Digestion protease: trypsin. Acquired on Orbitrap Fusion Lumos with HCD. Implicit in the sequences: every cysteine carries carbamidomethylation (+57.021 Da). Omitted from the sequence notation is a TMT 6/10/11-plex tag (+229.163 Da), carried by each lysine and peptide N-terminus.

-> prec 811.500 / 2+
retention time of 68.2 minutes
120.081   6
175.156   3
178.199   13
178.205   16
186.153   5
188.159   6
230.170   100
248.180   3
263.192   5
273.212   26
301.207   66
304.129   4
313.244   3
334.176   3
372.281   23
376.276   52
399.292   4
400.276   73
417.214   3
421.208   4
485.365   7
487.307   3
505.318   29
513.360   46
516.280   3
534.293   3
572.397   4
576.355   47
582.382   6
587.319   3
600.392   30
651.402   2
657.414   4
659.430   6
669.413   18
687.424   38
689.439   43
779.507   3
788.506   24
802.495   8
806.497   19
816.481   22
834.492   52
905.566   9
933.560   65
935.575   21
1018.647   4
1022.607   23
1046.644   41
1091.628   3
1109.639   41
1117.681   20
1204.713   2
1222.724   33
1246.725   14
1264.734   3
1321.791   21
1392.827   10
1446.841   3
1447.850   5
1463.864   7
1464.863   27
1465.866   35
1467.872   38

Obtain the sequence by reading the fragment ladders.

The 2+ precursor at m/z 811.500 corresponds to a neutral mass of 1620.985 Da.

y fragments, read from the C-terminus, starting with one water and one proton (19.018):
y1 376.276: +357.258 = K(+229.16)
y2 505.318: +129.042 = E
y3 576.355: +71.037 = A
y4 689.439: +113.084 = L/I
y5 788.506: +99.067 = V
y6 935.575: +147.069 = F
y7 1022.607: +87.032 = S
y8 1109.639: +87.032 = S
y9 1222.724: +113.085 = L/I
y10 1321.791: +99.067 = V
From the end of the y ladder to the whole peptide (MH+): 300.20 = A with the terminal +229.16

Beginning at a proton (1.007), read the b ions from the N-terminus:
b1 301.207: +300.200 = A with the terminal +229.16
b2 400.276: +99.069 = V
b3 513.360: +113.084 = L/I
b4 600.392: +87.032 = S
b5 687.424: +87.032 = S
b6 834.492: +147.068 = F
b7 933.560: +99.068 = V
b8 1046.644: +113.084 = L/I
b9 1117.681: +71.037 = A
b10 1246.725: +129.044 = E
What remains between the final b ion and the whole peptide (MH+, less water)? 357.26 = K(+229.16)

The matched peptide is AVLSSFVLAEK, calculated mass 1620.986 Da. The ladders do not distinguish L from I.

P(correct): 99%
Peak labels:
230.170	tag ion
400.276	b2
301.207	b1
933.560	b7
376.276	y1
834.492	b6
576.355	y3
513.360	b3
689.439	y4
1109.639	y8
1046.644	b8
687.424	b5
1222.724	y9
600.392	b4
505.318	y2
273.212	a1
788.506	y5
1022.607	y7
372.281	a2
816.481	b6-H2O
935.575	y6
1321.791	y10
1117.681	b9
806.497	a6
669.413	b5-H2O
1246.725	b10
905.566	a7
802.495	p-H2O++
485.365	a3
582.382	b4-H2O
659.430	a5
120.081	imm F
421.208	int(SSFV)
572.397	a4
1018.647	a8
1091.628	y8-H2O
487.307	y2-H2O
334.176	int(SFV)
1204.713	y9-H2O